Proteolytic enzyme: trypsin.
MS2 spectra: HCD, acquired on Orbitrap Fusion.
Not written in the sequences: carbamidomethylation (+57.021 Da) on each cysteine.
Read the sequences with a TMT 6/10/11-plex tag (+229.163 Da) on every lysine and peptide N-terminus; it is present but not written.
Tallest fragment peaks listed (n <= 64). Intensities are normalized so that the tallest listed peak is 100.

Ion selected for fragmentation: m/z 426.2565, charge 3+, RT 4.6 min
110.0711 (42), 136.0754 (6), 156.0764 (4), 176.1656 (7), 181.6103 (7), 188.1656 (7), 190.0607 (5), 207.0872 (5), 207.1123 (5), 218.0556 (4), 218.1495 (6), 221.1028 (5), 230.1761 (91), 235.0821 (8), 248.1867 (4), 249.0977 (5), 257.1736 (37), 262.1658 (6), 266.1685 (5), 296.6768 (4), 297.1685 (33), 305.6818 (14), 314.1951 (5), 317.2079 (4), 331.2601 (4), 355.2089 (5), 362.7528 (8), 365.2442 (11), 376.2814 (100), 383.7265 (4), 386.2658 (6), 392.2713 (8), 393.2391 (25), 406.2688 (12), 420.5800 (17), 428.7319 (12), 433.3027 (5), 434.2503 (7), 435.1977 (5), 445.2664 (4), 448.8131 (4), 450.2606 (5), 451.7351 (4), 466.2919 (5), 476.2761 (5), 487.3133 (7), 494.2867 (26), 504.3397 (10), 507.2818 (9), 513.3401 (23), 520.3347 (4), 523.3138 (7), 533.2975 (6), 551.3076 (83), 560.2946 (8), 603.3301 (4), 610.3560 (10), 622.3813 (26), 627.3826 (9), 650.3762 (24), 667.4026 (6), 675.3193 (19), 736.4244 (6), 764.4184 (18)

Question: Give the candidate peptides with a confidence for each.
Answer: YTGVNHK
Confidence: secure, 99%

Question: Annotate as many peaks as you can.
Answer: 110.0711 is Imm-H | 136.0754 is Imm-Y | 257.1736 is y2++ | 305.6818 is y3-NH3++ | 314.1951 is y3++ | 365.2442 is a1 | 376.2814 is y1 | 383.7265 is y5-NH3++ | 393.2391 is b1 | 420.5800 is parent-NH3+++ | 434.2503 is y6-NH3++ | 466.2919 is a2 | 476.2761 is b2-H2O | 494.2867 is b2 | 513.3401 is y2 | 523.3138 is a3 | 533.2975 is b3-H2O | 551.3076 is b3 | 610.3560 is y3-NH3 | 622.3813 is a4 | 627.3826 is y3 | 650.3762 is b4 | 736.4244 is a5 | 764.4184 is b5

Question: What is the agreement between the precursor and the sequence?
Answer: Theory gives m/z 426.2520; the error is then +10.6 ppm.

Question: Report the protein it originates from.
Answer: Elongation factor G (fusA, P0A6N0), residues 33 to 39.

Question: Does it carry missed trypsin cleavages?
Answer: None.

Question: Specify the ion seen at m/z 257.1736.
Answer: The ion y2++ accounts for m/z 257.1736: the last 2 residues (HK), charge 2+.